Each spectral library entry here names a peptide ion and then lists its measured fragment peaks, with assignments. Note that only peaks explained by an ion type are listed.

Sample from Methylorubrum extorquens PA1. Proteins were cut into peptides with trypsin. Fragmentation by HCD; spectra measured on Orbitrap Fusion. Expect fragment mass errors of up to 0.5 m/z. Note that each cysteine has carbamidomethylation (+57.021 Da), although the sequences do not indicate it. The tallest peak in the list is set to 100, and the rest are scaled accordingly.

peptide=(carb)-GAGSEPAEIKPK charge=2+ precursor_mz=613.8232
129.2:71 y_1-H2O, 172.1:23 b_2, 226.2:8 y_2-H2O,
229.1:43 b_3, 244.2:30 y_2, 288.1:10 a_4,
298.1:40 b_4-H2O, 316.1:14 b_4, 372.2:19 y_3,
391.8:32 y_7++, 427.2:18 b_5-H2O, 447.3:11 y_8-H2O++,
485.3:16 y_4, 486.5:5 y_4 iso1, 528.5:24 y_10++,
564.1:13 y_11++, 604.6:10 p-H2O++, 685.4:7 y_6,
782.6:100 y_7, 783.5:26 y_7 iso1, 911.6:14 y_8,
998.6:7 y_9, 1055.5:9 y_10, 1056.6:5 y_10 iso1
Probability: 90%